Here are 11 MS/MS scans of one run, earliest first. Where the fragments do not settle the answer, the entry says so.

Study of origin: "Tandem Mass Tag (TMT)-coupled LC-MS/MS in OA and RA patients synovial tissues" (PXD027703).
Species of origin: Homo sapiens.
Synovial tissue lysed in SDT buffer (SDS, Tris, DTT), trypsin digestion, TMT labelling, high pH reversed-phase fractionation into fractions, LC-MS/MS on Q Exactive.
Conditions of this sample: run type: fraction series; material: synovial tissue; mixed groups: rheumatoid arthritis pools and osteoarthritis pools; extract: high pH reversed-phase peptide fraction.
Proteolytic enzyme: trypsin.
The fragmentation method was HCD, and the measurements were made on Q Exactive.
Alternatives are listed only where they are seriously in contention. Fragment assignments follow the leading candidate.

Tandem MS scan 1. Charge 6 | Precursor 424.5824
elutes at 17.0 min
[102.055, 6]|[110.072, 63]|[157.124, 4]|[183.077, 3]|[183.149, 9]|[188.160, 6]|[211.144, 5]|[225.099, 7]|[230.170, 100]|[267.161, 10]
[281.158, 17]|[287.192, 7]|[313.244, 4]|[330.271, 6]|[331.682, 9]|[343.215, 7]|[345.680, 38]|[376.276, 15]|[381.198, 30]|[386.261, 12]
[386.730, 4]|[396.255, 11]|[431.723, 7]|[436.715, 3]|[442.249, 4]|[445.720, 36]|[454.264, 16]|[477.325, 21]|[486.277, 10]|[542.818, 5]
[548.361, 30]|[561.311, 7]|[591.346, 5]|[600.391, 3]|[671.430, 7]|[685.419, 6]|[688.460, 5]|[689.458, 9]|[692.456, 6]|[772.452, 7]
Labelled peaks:
| m/z | ion |
|---|---|
| 376.276 | y1 +K[TMT6plex] |
| 477.325 | y2 +T |
| 548.361 | y3 +A |
| 685.419 | y4 +H |
| 343.215 | y4²⁺ |
| 772.452 | y5 +S |
| 386.730 | y5²⁺ |
| 486.277 | y7²⁺ +AQ |
| 542.818 | y8²⁺ +L |
| 591.346 | y9²⁺ +P |
| 287.192 | b1 +[TMT6plex]-G |
| 561.311 | b3 +HH |
| 281.158 | b3²⁺ |
| 345.680 | b4²⁺ +E |
| 381.198 | b5²⁺ +A |
| 445.720 | b6²⁺ +E |
| 454.264 | b8³⁺ +IK[TMT6plex] |
| 442.249 | y6-NH3²⁺ |
| 436.715 | b6-H2O²⁺ |
| 396.255 | a2 |
| 183.149 | int. PL-CO |
| 211.144 | int. PL |
| 225.099 | int. SH |
| 600.391 | int. EIK[TMT6plex] |
| 671.430 | int. AEIK[TMT6plex] |
| 102.055 | immonium E |
| 110.072 | immonium H |
| 230.170 | cleaved tag |
Match: [TMT6plex]-GHHEAEIK[TMT6plex]PLAQSHATK[TMT6plex] at M+1, fairly confident

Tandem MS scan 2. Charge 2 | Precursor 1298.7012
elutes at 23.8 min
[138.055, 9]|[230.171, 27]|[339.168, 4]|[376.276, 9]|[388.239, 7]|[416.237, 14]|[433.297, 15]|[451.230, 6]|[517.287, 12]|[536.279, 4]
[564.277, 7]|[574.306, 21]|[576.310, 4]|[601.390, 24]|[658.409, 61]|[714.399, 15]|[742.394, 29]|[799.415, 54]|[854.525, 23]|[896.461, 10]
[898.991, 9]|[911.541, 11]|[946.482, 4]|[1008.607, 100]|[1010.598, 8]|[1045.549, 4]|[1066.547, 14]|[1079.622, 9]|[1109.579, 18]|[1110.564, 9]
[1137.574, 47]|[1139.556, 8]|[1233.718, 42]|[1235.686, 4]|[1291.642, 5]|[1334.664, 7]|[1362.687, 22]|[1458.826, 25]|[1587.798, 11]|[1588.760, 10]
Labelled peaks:
| m/z | ion |
|---|---|
| 416.237 | b2 +[TMT6plex]-GE |
| 517.287 | b3 +T |
| 574.306 | b4 +G |
| 742.394 | b6 +PA |
| 799.415 | b7 +G |
| 896.461 | b8 +P |
| 898.991 | b19-H2O²⁺ |
| 388.239 | a2 |
| 714.399 | a6 |
| 451.230 | int. PAGPQ |
| 230.171 | cleaved tag |
Match: [TMT6plex]-GETGPAGPAGPVGPVGARGPAGPQGPR at M+3, tentative

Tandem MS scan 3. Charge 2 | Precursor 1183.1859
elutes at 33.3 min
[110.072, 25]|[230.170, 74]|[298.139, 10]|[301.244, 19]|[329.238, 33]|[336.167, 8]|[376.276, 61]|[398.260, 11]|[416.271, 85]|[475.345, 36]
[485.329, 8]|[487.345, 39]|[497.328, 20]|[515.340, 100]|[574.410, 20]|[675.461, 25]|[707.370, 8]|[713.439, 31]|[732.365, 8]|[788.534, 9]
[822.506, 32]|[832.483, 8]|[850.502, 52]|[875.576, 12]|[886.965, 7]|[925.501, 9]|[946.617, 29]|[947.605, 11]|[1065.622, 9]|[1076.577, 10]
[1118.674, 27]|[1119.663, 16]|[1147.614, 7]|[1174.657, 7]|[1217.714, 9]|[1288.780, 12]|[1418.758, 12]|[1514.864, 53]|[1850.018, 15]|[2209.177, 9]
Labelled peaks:
| m/z | ion |
|---|---|
| 376.276 | y1 +K[TMT6plex] |
| 475.345 | y2 +V |
| 574.410 | y3 +V |
| 675.461 | y4 +T |
| 788.534 | y5 +L |
| 875.576 | y6 +S |
| 946.617 | y7 +A |
| 1118.674 | y9 +GD |
| 1217.714 | y10 +V |
| 1288.780 | y11 +A |
| 1514.864 | y13 +PE |
| 1850.018 | y16 +PTH |
| 925.501 | y16²⁺ |
| 329.238 | b1 +[TMT6plex]-V |
| 416.271 | b2 +S |
| 515.340 | b3 +V |
| 713.439 | b5 +PT |
| 850.502 | b6 +H |
| 1076.577 | b8 +PE |
| 1147.614 | b9 +A |
| 1418.758 | b12 +VGD |
| 398.260 | b2-H2O |
| 497.328 | b3-H2O |
| 832.483 | b6-H2O |
| 886.965 | b16-H2O²⁺ |
| 301.244 | a1 |
| 487.345 | a3 |
| 822.506 | a6 |
| 298.139 | int. PEA |
| 336.167 | int. PTH |
| 110.072 | immonium H |
| 230.170 | cleaved tag |
Match: [TMT6plex]-VSVPTHPEAVGDASLTVVK[TMT6plex] at M+1, confident

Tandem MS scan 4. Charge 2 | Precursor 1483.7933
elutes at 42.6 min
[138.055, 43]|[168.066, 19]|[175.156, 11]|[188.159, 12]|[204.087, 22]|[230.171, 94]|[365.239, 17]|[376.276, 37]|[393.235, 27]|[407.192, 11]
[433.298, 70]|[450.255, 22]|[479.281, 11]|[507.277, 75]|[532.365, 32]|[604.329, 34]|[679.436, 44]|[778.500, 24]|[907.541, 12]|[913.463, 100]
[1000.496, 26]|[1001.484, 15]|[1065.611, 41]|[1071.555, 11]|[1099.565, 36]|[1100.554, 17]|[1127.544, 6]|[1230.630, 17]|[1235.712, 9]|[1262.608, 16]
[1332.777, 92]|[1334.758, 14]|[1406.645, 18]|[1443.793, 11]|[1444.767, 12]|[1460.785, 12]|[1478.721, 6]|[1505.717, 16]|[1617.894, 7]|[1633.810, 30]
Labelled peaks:
| m/z | ion |
|---|---|
| 376.276 | y1 +K[TMT6plex] |
| 433.298 | y2 +G |
| 532.365 | y3 +V |
| 679.436 | y4 +F |
| 778.500 | y5 +V |
| 907.541 | y6 +E |
| 1065.611 | y8 +GT |
| 1235.712 | y10 +GI |
| 1332.777 | y11 +P |
| 393.235 | b1 +[TMT6plex]-Y |
| 450.255 | b2 +G |
| 507.277 | b3 +G |
| 604.329 | b4 +P |
| 913.463 | b7 +PPD |
| 1000.496 | b8 +S |
| 1099.565 | b9 +V |
| 1633.810 | b14 |
| 1443.793 | y12-NH3 |
| 365.239 | a1 |
| 479.281 | a3 |
| 407.192 | int. PPPD |
| 230.171 | cleaved tag |
Match: [TMT6plex]-YGGPPPDSVYSGVQPGIGTEVFVGK[TMT6plex] at M+1, confident

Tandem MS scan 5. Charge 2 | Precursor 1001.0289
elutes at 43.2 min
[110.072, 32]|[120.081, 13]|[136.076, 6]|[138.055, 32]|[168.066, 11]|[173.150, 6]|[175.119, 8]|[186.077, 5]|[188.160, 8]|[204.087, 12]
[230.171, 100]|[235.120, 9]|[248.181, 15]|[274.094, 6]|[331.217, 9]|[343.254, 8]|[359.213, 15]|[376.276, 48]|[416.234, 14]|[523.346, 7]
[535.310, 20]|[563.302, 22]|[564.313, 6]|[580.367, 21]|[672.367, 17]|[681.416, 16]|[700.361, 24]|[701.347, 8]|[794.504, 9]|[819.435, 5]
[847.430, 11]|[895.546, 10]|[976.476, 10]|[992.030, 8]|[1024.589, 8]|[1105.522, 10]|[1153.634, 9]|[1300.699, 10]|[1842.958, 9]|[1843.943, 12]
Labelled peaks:
| m/z | ion |
|---|---|
| 376.276 | y1 +K[TMT6plex] |
| 523.346 | y2 +F |
| 580.367 | y3 +G |
| 681.416 | y4 +T |
| 794.504 | y5 +L |
| 895.546 | y6 +T |
| 1024.589 | y7 +E |
| 1153.634 | y8 +E |
| 1300.699 | y9 +F |
| 359.213 | b1 +[TMT6plex]-E |
| 416.234 | b2 +G |
| 563.302 | b3 +F |
| 700.361 | b4 +H |
| 847.430 | b5 +F |
| 976.476 | b6 +E |
| 1105.522 | b7 +E |
| 331.217 | a1 |
| 535.310 | a3 |
| 672.367 | a4 |
| 819.435 | a5 |
| 992.030 | precursor-NH3²⁺ |
| 110.072 | immonium H |
| 120.081 | immonium F |
| 230.171 | cleaved tag |
Match: [TMT6plex]-EGFHFEETLTGFK[TMT6plex] at M+1, confident

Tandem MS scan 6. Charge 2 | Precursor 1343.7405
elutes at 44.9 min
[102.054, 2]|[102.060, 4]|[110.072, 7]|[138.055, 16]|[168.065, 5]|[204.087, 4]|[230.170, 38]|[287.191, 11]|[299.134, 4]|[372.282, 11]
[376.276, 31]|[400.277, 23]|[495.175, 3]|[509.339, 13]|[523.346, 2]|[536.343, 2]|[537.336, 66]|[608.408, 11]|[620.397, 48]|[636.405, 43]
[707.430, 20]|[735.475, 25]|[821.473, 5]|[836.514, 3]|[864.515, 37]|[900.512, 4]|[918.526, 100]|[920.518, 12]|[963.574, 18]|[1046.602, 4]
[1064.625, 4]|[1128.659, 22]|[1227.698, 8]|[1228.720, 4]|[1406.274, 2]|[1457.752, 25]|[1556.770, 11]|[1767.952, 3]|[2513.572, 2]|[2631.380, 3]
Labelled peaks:
| m/z | ion |
|---|---|
| 376.276 | y1 +K[TMT6plex] |
| 523.346 | y2 +F |
| 620.397 | y3 +P |
| 707.430 | y4 +S |
| 821.473 | y5 +N |
| 918.526 | y6 +P |
| 1128.659 | y8 +PI |
| 287.191 | b1 +[TMT6plex]-G |
| 400.277 | b2 +L |
| 537.336 | b3 +H |
| 636.405 | b4 +V |
| 735.475 | b5 +V |
| 864.515 | b6 +E |
| 1064.625 | b8 +VT |
| 1227.698 | b9 +Y |
| 1457.752 | b11 +DD |
| 900.512 | y6-H2O |
| 372.282 | a2 |
| 509.339 | a3 |
| 608.408 | a4 |
| 299.134 | int. PNS |
| 495.175 | int. TYDD |
| 102.054 | immonium E |
| 110.072 | immonium H |
| 230.170 | cleaved tag |
Match: [TMT6plex]-GLHVVEVTYDDVPIPNSPFK[TMT6plex] at M+2, confident

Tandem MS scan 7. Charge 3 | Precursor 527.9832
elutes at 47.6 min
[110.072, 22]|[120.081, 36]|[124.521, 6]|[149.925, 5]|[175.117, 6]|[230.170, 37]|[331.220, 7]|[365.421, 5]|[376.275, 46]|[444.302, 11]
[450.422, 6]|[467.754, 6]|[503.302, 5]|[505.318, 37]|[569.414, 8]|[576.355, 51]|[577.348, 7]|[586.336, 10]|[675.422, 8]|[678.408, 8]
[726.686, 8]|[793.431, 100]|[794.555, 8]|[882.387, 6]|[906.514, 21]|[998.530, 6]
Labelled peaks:
| m/z | ion |
|---|---|
| 376.275 | y1 +K[TMT6plex] |
| 505.318 | y2 +E |
| 576.355 | y3 +A |
| 675.422 | y4 +V |
| 577.348 | b3 +[TMT6plex]-SLF |
| 678.408 | b4 +T |
| 793.431 | b5 +D |
| 906.514 | b6 +L |
| 120.081 | immonium F |
| 230.170 | cleaved tag |
Match: [TMT6plex]-SLFTDLVAEK[TMT6plex] at M+1, confident

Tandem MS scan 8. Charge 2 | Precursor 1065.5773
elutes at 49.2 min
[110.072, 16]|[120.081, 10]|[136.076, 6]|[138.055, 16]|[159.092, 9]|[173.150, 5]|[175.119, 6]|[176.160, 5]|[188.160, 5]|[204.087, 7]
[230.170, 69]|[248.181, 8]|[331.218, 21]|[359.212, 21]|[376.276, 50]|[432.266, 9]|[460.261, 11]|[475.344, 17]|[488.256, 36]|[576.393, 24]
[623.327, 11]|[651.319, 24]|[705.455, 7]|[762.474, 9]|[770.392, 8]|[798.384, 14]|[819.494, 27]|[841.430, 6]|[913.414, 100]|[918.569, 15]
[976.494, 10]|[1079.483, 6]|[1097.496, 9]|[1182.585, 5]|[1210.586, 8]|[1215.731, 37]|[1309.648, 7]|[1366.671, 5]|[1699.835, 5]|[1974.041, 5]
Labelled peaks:
| m/z | ion |
|---|---|
| 376.276 | y1 +K[TMT6plex] |
| 475.344 | y2 +V |
| 576.393 | y3 +T |
| 762.474 | y4 +W |
| 819.494 | y5 +G |
| 918.569 | y6 +V |
| 1215.731 | y9 +PSI |
| 359.212 | b1 +[TMT6plex]-E |
| 488.256 | b2 +E |
| 651.319 | b3 +Y |
| 798.384 | b4 +F |
| 913.414 | b5 +D |
| 1097.496 | b7 +PS |
| 1210.586 | b8 +I |
| 1309.648 | b9 +V |
| 1366.671 | b10 +G |
| 1079.483 | b7-H2O |
| 331.218 | a1 |
| 460.261 | a2 |
| 623.327 | a3 |
| 770.392 | a4 |
| 1182.585 | a8 |
| 120.081 | immonium F |
| 136.076 | immonium Y |
| 159.092 | immonium W |
| 230.170 | cleaved tag |
Match: [TMT6plex]-EEYFDPSIVGWTVK[TMT6plex] at M+2, confident

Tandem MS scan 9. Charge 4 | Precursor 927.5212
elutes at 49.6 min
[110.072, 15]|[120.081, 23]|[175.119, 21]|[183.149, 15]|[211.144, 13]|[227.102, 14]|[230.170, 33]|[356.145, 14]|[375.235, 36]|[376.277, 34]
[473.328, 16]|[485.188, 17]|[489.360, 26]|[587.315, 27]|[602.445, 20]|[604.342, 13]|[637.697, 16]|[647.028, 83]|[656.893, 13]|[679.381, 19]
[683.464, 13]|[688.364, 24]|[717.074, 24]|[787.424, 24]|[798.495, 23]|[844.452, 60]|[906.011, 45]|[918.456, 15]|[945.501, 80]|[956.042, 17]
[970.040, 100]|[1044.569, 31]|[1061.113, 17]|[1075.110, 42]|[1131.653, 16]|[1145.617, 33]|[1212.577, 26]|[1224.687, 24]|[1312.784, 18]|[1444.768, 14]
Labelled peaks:
| m/z | ion |
|---|---|
| 175.119 | y1 +R |
| 375.235 | y3 +SL |
| 587.315 | y5 +PD |
| 688.364 | y6 +T |
| 844.452 | y8 +GV |
| 945.501 | y9 +T |
| 1044.569 | y10 +V |
| 1145.617 | y11 +T |
| 1444.768 | y14 +GEL |
| 906.011 | b11²⁺ |
| 604.342 | b11³⁺ |
| 970.040 | b12²⁺ +Q |
| 647.028 | b12³⁺ |
| 679.381 | b13³⁺ +P |
| 1075.110 | b14²⁺ +L |
| 717.074 | b14³⁺ |
| 1131.653 | b15²⁺ +L |
| 1224.687 | b17²⁺ +GE |
| 183.149 | int. PL-CO |
| 211.144 | int. PL |
| 227.102 | int. EP |
| 356.145 | int. EEP |
| 120.081 | immonium F |
| 230.170 | cleaved tag |
Match: [TMT6plex]-K[TMT6plex]EEPPRPEFLEQPLLGELTVTGVTPDSLR at M+1, confident

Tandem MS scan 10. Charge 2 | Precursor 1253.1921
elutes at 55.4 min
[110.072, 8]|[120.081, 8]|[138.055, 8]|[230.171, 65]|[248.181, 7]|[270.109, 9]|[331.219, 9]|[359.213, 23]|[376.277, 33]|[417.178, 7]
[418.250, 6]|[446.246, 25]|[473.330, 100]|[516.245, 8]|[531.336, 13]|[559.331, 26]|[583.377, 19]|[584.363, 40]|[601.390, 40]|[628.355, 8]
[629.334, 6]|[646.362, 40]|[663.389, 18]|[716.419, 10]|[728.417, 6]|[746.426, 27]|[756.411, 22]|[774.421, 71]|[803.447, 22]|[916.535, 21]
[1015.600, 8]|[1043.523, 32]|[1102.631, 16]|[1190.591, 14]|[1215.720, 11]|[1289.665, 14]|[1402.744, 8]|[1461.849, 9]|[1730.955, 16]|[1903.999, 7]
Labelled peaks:
| m/z | ion |
|---|---|
| 376.277 | y1 +K[TMT6plex] |
| 473.330 | y2 +P |
| 601.390 | y3 +Q |
| 716.419 | y4 +D |
| 803.447 | y5 +S |
| 916.535 | y6 +L |
| 1015.600 | y7 +V |
| 1102.631 | y8 +S |
| 1215.720 | y9 +L |
| 1461.849 | y11 +FV |
| 1730.955 | y14 +PGD |
| 359.213 | b1 +[TMT6plex]-E |
| 446.246 | b2 +S |
| 559.331 | b3 +L |
| 646.362 | b4 +S |
| 774.421 | b5 +Q |
| 1043.523 | b8 +PGD |
| 1190.591 | b9 +F |
| 1289.665 | b10 +V |
| 1402.744 | b11 +L |
| 1903.999 | b16 |
| 583.377 | y3-H2O |
| 584.363 | y3-NH3 |
| 628.355 | b4-H2O |
| 756.411 | b5-H2O |
| 331.219 | a1 |
| 418.250 | a2 |
| 531.336 | a3 |
| 746.426 | a5 |
| 270.109 | int. PGD |
| 417.178 | int. PGDF |
| 516.245 | int. PGDFV |
| 629.334 | int. PGDFVL |
| 120.081 | immonium F |
| 230.171 | cleaved tag |
Match: [TMT6plex]-ESLSQPGDFVLSVLSDQPK[TMT6plex] at M+1, confident

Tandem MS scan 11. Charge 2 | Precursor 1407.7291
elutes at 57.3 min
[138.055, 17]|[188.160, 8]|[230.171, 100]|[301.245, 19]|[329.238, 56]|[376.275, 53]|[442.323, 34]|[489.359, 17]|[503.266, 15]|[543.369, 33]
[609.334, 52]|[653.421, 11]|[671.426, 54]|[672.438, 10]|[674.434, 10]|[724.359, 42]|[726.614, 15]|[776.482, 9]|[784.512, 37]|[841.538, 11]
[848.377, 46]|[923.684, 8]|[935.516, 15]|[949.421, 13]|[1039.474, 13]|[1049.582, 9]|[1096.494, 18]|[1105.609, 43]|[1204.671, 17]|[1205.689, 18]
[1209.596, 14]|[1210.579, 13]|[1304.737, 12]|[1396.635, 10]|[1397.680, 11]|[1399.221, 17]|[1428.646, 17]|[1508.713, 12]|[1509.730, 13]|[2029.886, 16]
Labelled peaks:
| m/z | ion |
|---|---|
| 609.334 | y5 |
| 724.359 | y6 +D |
| 1039.474 | y9 +AED |
| 1428.646 | y12 +FIE |
| 329.238 | b1 +[TMT6plex]-V |
| 442.323 | b2 +L |
| 543.369 | b3 +T |
| 671.426 | b4 +Q |
| 784.512 | b5 +I |
| 841.538 | b6 +G |
| 653.421 | b4-H2O |
| 301.245 | a1 |
| 230.171 | cleaved tag |
Match: [TMT6plex]-VLTQIGTSIQDFIEAEDDLSSFR at M+1, fairly confident